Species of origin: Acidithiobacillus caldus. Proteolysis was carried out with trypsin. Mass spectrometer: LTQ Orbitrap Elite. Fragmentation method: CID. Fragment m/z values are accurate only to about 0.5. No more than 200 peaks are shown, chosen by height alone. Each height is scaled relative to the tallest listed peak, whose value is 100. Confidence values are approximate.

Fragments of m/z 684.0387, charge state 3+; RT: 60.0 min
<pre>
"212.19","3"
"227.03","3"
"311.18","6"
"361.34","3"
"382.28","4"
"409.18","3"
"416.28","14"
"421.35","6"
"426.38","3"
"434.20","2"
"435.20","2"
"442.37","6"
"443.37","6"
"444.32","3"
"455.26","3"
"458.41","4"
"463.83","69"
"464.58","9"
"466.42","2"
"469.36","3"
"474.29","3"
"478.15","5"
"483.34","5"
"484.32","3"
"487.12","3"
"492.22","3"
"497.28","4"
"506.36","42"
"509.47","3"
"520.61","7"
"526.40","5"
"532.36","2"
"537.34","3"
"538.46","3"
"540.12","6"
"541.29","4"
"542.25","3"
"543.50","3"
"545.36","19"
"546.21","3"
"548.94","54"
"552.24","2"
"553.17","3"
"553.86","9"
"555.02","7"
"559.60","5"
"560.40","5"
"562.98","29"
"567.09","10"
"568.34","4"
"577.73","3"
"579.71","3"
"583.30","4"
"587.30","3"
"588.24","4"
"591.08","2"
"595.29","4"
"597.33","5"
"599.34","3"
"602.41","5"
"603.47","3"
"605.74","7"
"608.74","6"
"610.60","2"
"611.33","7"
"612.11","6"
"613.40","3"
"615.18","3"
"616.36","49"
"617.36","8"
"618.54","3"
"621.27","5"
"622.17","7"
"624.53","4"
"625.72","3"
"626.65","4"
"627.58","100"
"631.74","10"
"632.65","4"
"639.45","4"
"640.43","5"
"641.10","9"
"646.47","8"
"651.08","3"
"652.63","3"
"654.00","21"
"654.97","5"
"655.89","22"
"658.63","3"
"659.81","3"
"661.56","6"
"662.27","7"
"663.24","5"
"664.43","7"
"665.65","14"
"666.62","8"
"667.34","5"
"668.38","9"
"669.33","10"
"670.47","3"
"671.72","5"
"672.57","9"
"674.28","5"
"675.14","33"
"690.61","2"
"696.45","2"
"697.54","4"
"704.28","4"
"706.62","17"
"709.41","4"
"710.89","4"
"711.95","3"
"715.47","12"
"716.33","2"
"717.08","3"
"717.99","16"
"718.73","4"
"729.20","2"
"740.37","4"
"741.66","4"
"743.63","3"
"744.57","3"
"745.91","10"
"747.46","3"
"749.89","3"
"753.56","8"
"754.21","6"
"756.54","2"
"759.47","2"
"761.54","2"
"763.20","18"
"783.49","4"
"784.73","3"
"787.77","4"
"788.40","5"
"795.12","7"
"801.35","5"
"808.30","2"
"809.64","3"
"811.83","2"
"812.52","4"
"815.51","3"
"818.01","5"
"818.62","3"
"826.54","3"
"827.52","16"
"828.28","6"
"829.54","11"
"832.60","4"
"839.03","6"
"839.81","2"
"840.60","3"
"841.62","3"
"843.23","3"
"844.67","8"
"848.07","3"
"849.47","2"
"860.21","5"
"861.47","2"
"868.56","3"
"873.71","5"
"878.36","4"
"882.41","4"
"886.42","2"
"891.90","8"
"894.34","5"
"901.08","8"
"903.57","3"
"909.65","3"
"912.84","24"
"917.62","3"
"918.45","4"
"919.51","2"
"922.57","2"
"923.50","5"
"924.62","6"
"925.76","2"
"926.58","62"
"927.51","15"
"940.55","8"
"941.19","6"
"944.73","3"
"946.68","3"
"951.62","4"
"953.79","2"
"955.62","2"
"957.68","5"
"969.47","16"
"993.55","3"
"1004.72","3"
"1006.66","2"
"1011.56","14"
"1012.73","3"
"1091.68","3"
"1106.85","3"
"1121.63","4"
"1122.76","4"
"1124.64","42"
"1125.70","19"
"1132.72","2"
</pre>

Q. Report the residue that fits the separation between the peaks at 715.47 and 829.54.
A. The observed gap, 114.07, agrees with the residue mass of asparagine (N), 114.04.

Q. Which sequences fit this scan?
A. {"LGPEEITRDIPNVAEGALR": "99%"}

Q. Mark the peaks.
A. y4+ (416.28); y9++ (463.83); b9++ (506.36); y5+ (545.36); y5+ 13C (546.21); b10-H2O++ (553.86); b10++ (562.98); y6+ (616.36); y6+ 13C (617.36); y17+++ (627.58); b6+ (639.45); y18+++ (646.47); y12++ (655.89); b12++ (668.38); y13++ (706.62); y7+ (715.47); y7+ 13C (716.33); b13++ (717.99); y14++ (763.20); y15++ (827.52); y8+ (829.54); y16++ (891.90); y9+ (926.58); y9+ 13C (927.51); y18++ (969.47); b9+ (1011.56); b9+ 13C (1012.73); b10+ (1124.64); b10+ 13C (1125.70)

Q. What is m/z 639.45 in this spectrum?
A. The ion b6+ accounts for m/z 639.45: the first 6 residues (LGPEEI), charge 1+.